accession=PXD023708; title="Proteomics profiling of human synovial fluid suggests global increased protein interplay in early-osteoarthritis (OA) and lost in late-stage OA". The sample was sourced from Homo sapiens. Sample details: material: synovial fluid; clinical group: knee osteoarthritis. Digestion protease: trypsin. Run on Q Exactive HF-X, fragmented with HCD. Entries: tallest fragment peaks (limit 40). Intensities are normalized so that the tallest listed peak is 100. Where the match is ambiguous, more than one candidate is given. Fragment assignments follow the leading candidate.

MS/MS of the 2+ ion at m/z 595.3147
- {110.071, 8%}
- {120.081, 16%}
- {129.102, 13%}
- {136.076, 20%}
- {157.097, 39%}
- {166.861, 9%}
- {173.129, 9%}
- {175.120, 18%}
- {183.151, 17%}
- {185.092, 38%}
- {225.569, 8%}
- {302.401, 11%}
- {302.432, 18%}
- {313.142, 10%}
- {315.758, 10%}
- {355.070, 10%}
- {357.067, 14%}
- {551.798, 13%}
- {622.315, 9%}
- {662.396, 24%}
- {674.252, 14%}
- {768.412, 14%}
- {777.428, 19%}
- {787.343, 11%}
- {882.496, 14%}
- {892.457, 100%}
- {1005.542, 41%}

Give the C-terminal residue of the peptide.
Arginine, written R.

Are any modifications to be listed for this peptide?
Reportable modification: yes; deamidation on N4.

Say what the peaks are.
175.12 (y1 +R), 662.40 (y5), 777.43 (y6 +D), 892.46 (y7 +N(deam)), 1005.54 (y8 +L), 551.80 (y9^2 +P), 185.09 (b2 +SP), 157.10 (a2), 120.08 (imm(F))

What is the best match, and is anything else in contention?
SPLN(deam)DFQVLR, near certain, 99%

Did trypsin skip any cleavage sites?
Missed cleavages: none.

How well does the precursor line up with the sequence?
Error in ppm: +0.8 (calculated m/z 595.3142).